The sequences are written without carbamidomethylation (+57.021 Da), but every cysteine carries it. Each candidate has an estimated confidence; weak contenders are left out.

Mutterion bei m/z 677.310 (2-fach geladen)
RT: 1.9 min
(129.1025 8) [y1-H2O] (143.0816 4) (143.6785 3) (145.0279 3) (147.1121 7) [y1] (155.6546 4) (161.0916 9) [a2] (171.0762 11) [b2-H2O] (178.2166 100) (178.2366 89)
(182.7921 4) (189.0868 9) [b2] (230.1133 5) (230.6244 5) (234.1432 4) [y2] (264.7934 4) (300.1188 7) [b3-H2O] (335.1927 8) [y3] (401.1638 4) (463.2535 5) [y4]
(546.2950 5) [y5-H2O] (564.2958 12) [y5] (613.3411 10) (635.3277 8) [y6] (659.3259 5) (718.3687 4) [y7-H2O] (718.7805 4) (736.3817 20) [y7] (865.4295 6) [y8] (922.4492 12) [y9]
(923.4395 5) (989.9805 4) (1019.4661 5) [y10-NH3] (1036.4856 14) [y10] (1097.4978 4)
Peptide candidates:
- STENGETATQTSK (prob. 99%)
PTMs: none
Formula: C52H88N16O26
Explained intensity: 38%
Backbone bonds with an ion: 11 of 12
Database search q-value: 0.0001
Observed mass: 1352.605 Da

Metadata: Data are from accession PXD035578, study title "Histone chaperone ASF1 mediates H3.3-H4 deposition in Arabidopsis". The sample under study is from Arabidopsis thaliana. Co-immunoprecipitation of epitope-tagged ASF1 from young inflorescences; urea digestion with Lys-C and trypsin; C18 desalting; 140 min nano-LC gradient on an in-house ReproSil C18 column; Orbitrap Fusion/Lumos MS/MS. The sample: strain: Col-0; method: IP-MS, 140 min gradient, Orbitrap. Protease for the digest: trypsin. Fragmentation method: HCD.